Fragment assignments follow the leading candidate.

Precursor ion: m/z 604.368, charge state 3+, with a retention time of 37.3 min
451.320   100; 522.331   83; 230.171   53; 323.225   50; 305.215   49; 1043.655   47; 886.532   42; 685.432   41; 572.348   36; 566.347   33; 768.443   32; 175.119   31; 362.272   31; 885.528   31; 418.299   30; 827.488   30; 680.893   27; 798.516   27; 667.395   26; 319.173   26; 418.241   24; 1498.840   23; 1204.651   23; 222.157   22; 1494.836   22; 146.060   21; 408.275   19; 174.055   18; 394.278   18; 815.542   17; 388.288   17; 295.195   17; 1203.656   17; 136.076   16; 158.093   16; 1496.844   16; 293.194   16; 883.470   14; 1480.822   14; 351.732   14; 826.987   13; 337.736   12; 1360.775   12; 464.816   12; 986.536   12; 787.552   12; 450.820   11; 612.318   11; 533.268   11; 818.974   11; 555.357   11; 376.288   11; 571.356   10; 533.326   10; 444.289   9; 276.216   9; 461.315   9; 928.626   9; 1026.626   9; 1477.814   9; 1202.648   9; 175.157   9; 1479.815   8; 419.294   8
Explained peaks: y1 (451.32), b6 2+ (522.33), tag ion (305.22), b6 (1043.66), b3-NH3 (685.43), b2-NH3 (572.35), y2 (566.35), y4 (768.44), b9 2+ (680.89), b4-NH3 (798.52), y3 (667.40), b4 2+ (408.28), b4 (815.54), y5 (883.47), b3 2+ (351.73), b9 (1360.78), b5 2+ (464.82), a4 (787.55), b1 (461.32), b5 (928.63), b6-NH3 (1026.63)
Best hit: [TMTpro]-RQLLLDTTDK[TMTpro]
Assignment confidence: high
Monoisotopic mass: 1810.0809 Da
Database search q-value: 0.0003
Source protein: Spectrin beta chain, non-erythrocytic 2 (Sptbn2, Q9QWN8)
Location: 1900-1909
Residues the ladder does not order: Q2-L3

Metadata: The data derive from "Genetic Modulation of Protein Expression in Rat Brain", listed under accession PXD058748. This sample is of Rattus norvegicus origin. Sample conditions: material: whole brain. Cleavage enzyme: trypsin. Acquisition: HCD on Orbitrap Fusion.